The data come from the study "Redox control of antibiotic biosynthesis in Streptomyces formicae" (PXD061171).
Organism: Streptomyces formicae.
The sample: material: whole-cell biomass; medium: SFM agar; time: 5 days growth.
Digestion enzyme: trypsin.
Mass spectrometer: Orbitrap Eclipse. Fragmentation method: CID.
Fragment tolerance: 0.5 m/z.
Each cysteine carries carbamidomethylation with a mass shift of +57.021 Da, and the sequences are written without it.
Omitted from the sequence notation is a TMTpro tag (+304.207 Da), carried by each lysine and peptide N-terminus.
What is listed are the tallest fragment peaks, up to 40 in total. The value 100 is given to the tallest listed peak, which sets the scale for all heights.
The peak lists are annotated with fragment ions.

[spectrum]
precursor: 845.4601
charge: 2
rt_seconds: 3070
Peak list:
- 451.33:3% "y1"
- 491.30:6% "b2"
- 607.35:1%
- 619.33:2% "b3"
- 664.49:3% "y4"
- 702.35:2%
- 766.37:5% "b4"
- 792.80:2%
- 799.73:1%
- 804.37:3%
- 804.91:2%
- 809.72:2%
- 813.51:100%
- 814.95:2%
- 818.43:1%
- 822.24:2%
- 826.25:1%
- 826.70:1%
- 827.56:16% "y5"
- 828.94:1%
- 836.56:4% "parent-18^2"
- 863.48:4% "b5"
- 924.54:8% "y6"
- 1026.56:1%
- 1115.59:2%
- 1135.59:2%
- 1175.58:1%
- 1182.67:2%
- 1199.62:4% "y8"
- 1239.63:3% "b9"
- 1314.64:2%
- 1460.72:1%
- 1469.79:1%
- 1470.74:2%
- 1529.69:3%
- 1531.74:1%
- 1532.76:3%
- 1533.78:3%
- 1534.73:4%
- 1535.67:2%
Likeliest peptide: ADQM[+15.9949]PYGGVK
Estimated confidence: 99%
Close rivals: n/a
Chemical formula: C62[13C]14H122N14[15N]4O22S
Calculated monoisotopic mass: 1688.9053 Da
Error: +0.2 ppm
Explained intensity: 28%
Bond coverage: 6 of 9
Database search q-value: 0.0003
Source protein: Aldehyde dehydrogenase family protein (KY5_5834, A0A291QGX0)
Residues the ladder does not order: A1-D2, G7-V9